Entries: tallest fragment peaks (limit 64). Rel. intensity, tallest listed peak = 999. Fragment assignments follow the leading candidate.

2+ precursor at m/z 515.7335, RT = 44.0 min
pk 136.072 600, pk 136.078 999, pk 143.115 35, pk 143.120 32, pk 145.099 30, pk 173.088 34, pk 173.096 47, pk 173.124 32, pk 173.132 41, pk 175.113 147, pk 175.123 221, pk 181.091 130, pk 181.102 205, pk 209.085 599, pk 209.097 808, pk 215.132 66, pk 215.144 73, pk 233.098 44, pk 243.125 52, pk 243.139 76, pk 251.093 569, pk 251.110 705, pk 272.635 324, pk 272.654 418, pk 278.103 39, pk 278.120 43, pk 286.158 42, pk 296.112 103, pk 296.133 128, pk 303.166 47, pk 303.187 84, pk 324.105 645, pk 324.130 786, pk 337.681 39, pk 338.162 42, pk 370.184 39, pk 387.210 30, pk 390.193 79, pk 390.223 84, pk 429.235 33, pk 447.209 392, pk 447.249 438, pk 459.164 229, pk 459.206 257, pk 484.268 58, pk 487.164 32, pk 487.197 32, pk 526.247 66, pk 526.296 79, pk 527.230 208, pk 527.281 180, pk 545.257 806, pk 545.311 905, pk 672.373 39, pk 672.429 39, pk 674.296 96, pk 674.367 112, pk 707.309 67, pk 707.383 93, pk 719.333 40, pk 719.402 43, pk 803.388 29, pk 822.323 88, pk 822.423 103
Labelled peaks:
y1 175.12
y2 303.19
y3 390.22
y4 447.25
y5(2+) 272.65
b2 209.10
b3 324.13
b4 487.20
y2-17 286.16
y4-18 429.24
y5-18 526.30
y5-17 527.28
a2 181.10
a3 296.13
a4 459.21
internal PGSQ 370.18
Y immonium 136.08
Ranked matches:
1. (pyro)-QPDYPGSQR | very high, 99%
Modified residues: cyclisation to pyroglutamate on the N-terminus | Chemical formula: C44H63N13O16 | Matched intensity: 37% | Organism: Homo sapiens | Precursor neutral mass: 1029.452 Da | Residues the ladder does not order: Q1-P2

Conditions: This one is from Homo sapiens. Sample details: material: bronchoalveolar lavage fluid; extract: large extracellular vesicles; clinical group: lung cancer. Proteins were subjected to digestion with trypsin. The mass spectrometer was Orbitrap Fusion Lumos.